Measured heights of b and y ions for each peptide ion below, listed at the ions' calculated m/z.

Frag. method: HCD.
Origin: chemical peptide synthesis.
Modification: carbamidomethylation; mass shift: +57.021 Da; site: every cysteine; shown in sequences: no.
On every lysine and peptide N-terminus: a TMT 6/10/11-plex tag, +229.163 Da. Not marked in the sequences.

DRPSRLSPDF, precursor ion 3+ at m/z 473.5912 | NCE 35
166.086 85 y1
251.153 100 b2++
281.113 10 y2
345.197 40 b1
378.166 25 y3
421.246 30 b5++
477.788 5 b6++
501.298 5 b2
521.304 5 b7++
537.788 20 y9++
569.830 10 b8++
627.344 15 b9++
918.468 20 y8

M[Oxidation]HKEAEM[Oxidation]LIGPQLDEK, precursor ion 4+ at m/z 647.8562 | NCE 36
310.676 1 y3++
334.193 3 b4+++
357.872 4 b5+++
367.218 2 y4++
376.276 47 y1
377.206 2 b1
400.886 22 b6+++
436.265 4 b3++
449.898 66 b7+++
479.774 18 y6++
487.593 11 b8+++
500.786 6 b4++
505.318 61 y2
508.285 5 y7++
514.265 1 b2
536.305 7 b5++
544.295 2 b10+++
600.826 33 b6++
620.345 100 y3
674.344 74 b7++
692.387 1 y14+++
730.886 64 b8++
733.429 64 y4
787.428 33 b9++
794.926 1 y12++
815.938 28 b10++
861.488 14 y5
928.494 5 b12++
958.541 10 y6
1015.562 25 y7
1128.646 1 y8

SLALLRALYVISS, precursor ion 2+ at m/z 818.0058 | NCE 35
106.050 1 y1
193.082 12 y2
306.166 3 y3
317.202 17 b1
430.286 9 b2
442.300 11 b6++
477.819 4 b7++
501.323 11 b3
534.361 11 b8++
614.407 13 b4
615.892 62 b9++
665.426 100 b10++
721.968 69 b11++
727.492 7 b5
765.484 35 b12++
883.593 2 b6
908.520 2 y8
954.630 1 b7
1021.604 4 y9
1067.714 3 b8
1134.688 4 y10
1205.725 6 y11
1230.777 8 b9
1318.809 7 y12
1329.846 11 b10
1442.930 2 b11

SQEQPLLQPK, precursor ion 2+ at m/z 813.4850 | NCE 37
317.202 18 b1
376.276 19 y1
445.261 19 b2
473.328 100 y2
574.303 37 b3
601.387 11 y3
702.362 59 b4
714.471 8 y4
799.415 8 b5
912.499 27 b6
924.608 19 y6
1025.583 20 b7
1153.641 14 b8

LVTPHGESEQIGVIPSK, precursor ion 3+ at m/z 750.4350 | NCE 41
280.684 3 y3++
343.254 26 b1
376.276 56 y1
389.245 31 b5++
417.755 29 b6++
442.323 22 b2
463.308 23 y2
482.277 37 b7++
525.793 19 b8++
543.370 60 b3
560.361 100 y3
590.314 22 b9++
654.343 23 b10++
673.445 16 y4
710.885 2 b11++
739.396 3 b12++
777.482 13 b5
805.441 2 y13++
829.534 7 y6
834.503 4 b6
963.546 5 b7
1050.578 2 b8
1179.621 2 b9

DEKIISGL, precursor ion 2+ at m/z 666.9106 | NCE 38
132.102 4 y1
189.123 5 y2
276.155 5 y3
345.197 28 b1
389.239 2 y4
472.794 98 b4++
474.240 17 b2
529.337 100 b5++
572.853 46 b6++
601.363 28 b7++
831.498 5 b3
859.581 6 y6
944.582 5 b4
988.624 11 y7
1057.666 2 b5

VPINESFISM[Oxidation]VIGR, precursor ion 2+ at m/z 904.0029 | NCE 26
175.119 2 y1
232.140 2 y2
329.239 100 b1
345.224 1 y3
539.375 3 b3
653.418 2 b4
678.360 2 y6
739.887 11 y13++
782.461 4 b5
791.444 1 y7
869.493 1 b6
938.513 1 y8
1016.561 1 b7
1025.545 3 y9
1129.646 2 b8
1154.587 1 y10
1268.630 2 y11
1478.767 33 y13